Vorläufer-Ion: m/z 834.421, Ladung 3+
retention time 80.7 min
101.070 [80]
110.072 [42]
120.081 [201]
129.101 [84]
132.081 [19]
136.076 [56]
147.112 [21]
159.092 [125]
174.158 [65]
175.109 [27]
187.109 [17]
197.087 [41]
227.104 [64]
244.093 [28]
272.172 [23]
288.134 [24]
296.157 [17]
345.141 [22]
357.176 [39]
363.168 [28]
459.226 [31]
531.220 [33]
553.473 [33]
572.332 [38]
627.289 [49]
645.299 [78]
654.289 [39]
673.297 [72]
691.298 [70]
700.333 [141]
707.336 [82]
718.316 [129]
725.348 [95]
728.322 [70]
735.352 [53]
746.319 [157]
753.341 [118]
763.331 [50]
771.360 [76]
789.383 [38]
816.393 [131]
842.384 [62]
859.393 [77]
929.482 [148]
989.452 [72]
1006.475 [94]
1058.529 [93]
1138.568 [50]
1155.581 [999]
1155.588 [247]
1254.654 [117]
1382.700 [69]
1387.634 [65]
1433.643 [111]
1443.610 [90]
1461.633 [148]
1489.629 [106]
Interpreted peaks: immonium Q (101.070), immonium H (110.072), immonium F (120.081), immonium W (159.092), int PE (227.104), int NE (244.093), b2 (288.134), int TNE (345.141), int NEL (357.176), int TNF (363.168), b4 (531.220), y4 (572.332), b5-NH3 (627.289), b6-NH3 (728.322), y6 (816.393), b7-NH3 (842.384), b7 (859.393), y7 (929.482), b8-NH3 (989.452), b8 (1006.475), y8 (1058.529), y9-NH3 (1138.568), y9 (1155.581), y10 (1254.654), y11 (1382.700)
Proposed sequence: WTNELTNFLQVPELDEFHLR
Confidence in the match: 0.99
Modifications: none
Chemical formula: C115H169N29O34
Calculated mass: 2500.2387 Da
Share of listed intensity explained: 53%
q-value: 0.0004
Residues whose order the peaks leave open: W1-T2, N3-E4, L5-N7, D15-E16, F17-R20

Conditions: The proteins were cleaved with trypsin.